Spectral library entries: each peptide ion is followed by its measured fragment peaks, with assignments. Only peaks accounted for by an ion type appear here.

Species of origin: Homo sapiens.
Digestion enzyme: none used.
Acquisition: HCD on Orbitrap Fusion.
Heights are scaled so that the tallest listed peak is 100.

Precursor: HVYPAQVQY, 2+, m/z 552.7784
84.045:37.99 <immonium Q-NH3>
101.072:32.10 <immonium Q>
136.077:14.16 <immonium Y>
182.082:31.40 <y1>
228.134:17.16 <internal-QV>
237.136:15.99 <b2>
249.130:12.94 <b4²⁺>
292.129:41.43 <y2-H2O>
293.115:30.69 <y2-NH3>
382.187:20.47 <b3-H2O>
400.199:55.37 <b3>
568.289:42.80 <b5>
668.357:12.19 <a6>
696.350:100.00 <b6>
795.418:36.79 <b7>
Chance of being right: 99%

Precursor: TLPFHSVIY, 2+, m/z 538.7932
86.097:17.57 <immonium L/I>
110.072:9.59 <immonium H>
136.076:13.49 <immonium Y>
182.081:27.03 <y1>
187.145:100.00 <a2>
215.140:13.64 <b2>
295.166:5.21 <y2>
324.164:1.91 <internal-HSV>
382.187:6.10 <internal-PFH>
431.723:5.14 <y7²⁺>
469.218:6.83 <internal-PFHS>
568.290:19.81 <internal-PFHSV>
618.327:4.57 <y5>
764.414:8.14 <b7-H2O>
782.420:3.94 <b7>
844.436:3.21 <y7-H2O>
862.442:12.88 <y7>
895.496:2.00 <b8>
Chance of being right: 95%

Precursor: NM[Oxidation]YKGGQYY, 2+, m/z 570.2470
136.076:100.00 <immonium Y>
182.083:38.62 <y1>
262.087:15.98 <b2>
345.145:24.07 <y2>
715.331:6.64 <y6>
795.345:15.45 <b7>
878.404:16.78 <y7>
Chance of being right: 99%

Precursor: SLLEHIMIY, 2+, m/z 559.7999
86.097:100.00 <immonium L/I>
110.072:15.77 <immonium H>
136.076:71.83 <immonium Y>
173.129:84.03 <a2>
182.081:91.55 <y1>
201.125:25.88 <b2>
295.160:15.45 <y2>
380.193:20.83 <internal-LEH>
580.310:34.18 <b5>
693.394:70.95 <b6>
806.430:19.01 <b7-H2O>
824.430:86.28 <b7>
Chance of being right: 98%